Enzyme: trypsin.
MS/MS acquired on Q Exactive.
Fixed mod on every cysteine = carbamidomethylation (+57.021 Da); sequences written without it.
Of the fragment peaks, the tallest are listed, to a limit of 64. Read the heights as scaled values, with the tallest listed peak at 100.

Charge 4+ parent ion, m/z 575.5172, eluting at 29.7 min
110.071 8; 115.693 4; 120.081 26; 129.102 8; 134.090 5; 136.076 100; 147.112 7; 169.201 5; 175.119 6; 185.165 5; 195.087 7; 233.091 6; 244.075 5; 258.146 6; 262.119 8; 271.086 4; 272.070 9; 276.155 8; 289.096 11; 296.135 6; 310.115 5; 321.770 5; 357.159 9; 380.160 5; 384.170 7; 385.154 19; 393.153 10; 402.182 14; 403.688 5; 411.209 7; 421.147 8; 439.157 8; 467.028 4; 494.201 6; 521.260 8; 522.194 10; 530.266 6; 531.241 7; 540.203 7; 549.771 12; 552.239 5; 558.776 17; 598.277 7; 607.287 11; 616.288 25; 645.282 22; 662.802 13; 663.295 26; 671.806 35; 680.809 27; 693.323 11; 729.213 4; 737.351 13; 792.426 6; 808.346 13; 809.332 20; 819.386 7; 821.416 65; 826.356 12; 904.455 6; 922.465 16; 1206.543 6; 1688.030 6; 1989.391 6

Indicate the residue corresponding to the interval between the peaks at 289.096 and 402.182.
The residue mass of leucine or isoleucine (L/I) is 113.084, which matches the gap of 113.086.

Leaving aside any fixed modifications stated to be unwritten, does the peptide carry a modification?
The answer is yes: deamidation on N9.

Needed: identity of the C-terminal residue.
Lysine, symbol K.

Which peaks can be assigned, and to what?
147.112 [y1 +K]; 276.155 [y2 +E]; 821.416 [y6]; 411.209 [y6++]; 922.465 [y7 +T]; 530.266 [y8++ +H]; 558.776 [y9++ +G]; 616.288 [y10++ +N(deam)]; 680.809 [y11++ +E]; 737.351 [y12++ +L]; 289.096 [b2 +QC]; 402.182 [b3 +I]; 663.295 [b5 +FN]; 826.356 [b6 +Y]; 129.102 [y1-H2O]; 258.146 [y2-H2O]; 904.455 [y7-H2O]; 521.260 [y8-H2O++]; 549.771 [y9-H2O++]; 607.287 [y10-H2O++]; 671.806 [y11-H2O++]; 271.086 [b2-H2O]; 272.070 [b2-NH3]; 384.170 [b3-H2O]; 385.154 [b3-NH3]; 531.241 [b4-H2O]; 645.282 [b5-H2O]; 808.346 [b6-H2O]; 809.332 [b6-NH3]; 195.087 [internal GH]; 262.119 [internal FN]; 296.135 [internal GHT]; 310.115 [internal N(deam)GH]; 439.157 [internal EN(deam)GH]; 110.071 [immonium H]; 120.081 [immonium F]; 136.076 [immonium Y]

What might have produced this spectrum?
QCIFNYLEN(deam)GHTPYREEK
Reliability: high

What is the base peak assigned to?
The ion immonium Y accounts for m/z 136.076: the immonium ion of tyrosine.

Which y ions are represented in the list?
y1, y2, y6, y7, y8, y9, y10, y11 and y12.

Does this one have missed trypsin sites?
Yes, 1; the enzyme did not cut after R15.